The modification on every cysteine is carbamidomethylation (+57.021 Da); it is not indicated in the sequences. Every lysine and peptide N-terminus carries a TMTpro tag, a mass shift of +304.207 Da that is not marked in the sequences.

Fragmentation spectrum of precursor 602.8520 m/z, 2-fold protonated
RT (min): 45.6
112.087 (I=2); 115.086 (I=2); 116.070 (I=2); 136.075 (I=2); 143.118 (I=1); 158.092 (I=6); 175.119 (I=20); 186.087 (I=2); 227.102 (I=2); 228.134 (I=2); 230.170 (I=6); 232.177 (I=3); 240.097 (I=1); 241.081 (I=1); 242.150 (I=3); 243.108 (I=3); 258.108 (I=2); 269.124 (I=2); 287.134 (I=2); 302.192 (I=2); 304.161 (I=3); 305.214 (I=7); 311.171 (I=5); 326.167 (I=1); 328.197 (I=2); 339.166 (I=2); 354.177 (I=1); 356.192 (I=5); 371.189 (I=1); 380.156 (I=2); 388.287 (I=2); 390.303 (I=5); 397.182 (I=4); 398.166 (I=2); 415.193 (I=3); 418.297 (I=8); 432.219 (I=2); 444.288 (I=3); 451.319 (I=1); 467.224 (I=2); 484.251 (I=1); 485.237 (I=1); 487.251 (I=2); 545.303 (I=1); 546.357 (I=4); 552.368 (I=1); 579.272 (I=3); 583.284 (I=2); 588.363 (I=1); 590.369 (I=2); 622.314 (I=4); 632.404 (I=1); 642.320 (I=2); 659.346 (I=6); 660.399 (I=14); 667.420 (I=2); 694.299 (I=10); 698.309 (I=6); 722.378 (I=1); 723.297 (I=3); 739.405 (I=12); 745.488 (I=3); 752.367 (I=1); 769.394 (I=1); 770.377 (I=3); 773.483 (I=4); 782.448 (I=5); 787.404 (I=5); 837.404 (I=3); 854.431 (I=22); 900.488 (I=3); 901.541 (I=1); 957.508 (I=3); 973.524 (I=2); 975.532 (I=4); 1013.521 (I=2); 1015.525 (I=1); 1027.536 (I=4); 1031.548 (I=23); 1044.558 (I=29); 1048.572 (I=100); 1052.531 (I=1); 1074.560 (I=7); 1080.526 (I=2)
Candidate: LQGGLQER 0.99
Modifications: only the fixed ones; Error: -0.1 ppm; Explained intensity: 26%; Bond coverage: 6 of 7; Source protein: Nucleolar RNA helicase 2 (Ddx21, Q9JIK5); Location: 320-327; Taxon: Mus musculus; Measured neutral mass: 1203.689 Da; Stretches of unproven order: none
Assigned peaks:
* 112.087 = Imm-R-NH3
* 158.092 = y1-NH3
* 175.119 = y1
* 228.134 = int(GGL)
* 243.108 = int(QGG)
* 287.134 = y2-NH3
* 304.161 = y2
* 305.214 = whole tag
* 356.192 = int(QGGL)
* 371.189 = int(LQE)
* 390.303 = a1
* 415.193 = y3-NH3
* 418.297 = b1
* 432.219 = y3
* 545.303 = y4
* 546.357 = b2
* 632.404 = a4
* 642.320 = y6-NH3
* 659.346 = y6
* 660.399 = b4
* 745.488 = a5
* 769.394 = y7-H2O
* 770.377 = y7-NH3
* 773.483 = b5
* 787.404 = y7
* 901.541 = b6

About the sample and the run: The sample was prepared from Mus musculus. Sample details: material: chondrocytes; extract: total protein (unenriched); fraction: 01. For digestion, trypsin was used. Recorded on Orbitrap Fusion Lumos.